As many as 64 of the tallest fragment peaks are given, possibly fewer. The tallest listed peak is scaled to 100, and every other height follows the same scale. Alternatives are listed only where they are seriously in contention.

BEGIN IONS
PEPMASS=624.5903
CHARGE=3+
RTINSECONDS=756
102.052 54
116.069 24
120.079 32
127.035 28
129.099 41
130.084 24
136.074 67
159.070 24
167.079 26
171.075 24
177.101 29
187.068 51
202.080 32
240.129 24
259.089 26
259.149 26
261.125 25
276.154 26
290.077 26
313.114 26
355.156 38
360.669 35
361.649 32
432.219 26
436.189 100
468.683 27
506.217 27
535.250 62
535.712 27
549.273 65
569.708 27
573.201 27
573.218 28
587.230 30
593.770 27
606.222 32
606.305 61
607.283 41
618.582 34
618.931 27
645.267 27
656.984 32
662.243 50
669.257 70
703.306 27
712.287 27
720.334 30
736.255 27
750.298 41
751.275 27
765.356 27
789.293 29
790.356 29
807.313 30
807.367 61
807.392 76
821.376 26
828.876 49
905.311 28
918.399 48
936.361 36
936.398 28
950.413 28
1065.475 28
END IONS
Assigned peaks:
436.189 y3
136.074 imm. Y
535.250 y4
807.367 y7
918.399 y8-18
750.298 b6
936.361 b8
360.669 y6^2
618.582 p-18^3
587.230 b5
720.334 y6
807.313 b7
789.293 b7-18
936.398 y8
703.306 y6-17
276.154 y2
130.084 y1-17
Possible sequences:
  NPSNC[+71.0371]YGEESNAVC[+57.0215]EK (likely, 70%)

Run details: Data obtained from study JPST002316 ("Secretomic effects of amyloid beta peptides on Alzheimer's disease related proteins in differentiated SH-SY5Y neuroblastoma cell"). The origin of the sample is Homo sapiens. The study tests how three synthetic anti-amyloid peptides (KLVFF, RGKLVFFGR, RIIGL) change the secreted proteome of SH-SY5Y neuroblastoma cells differentiated with retinoic acid and BDNF as an in vitro Alzheimer's disease model. Culture media from undifferentiated cells, differentiated cells, and differentiated cells treated with each peptide at 100 µg/mL were analysed by shotgun proteomics, with three MS runs per sample. Experimental condition: strain: SH-SY5Y; material: culture medium (secretome); differentiation: retinoic acid and BDNF; dose: 100 µg/mL; medium: DMEM with 10% FBS; method: nanoLC ZenoTOF 7600 DDA. Digest: trypsin. Fragmentation by HCD.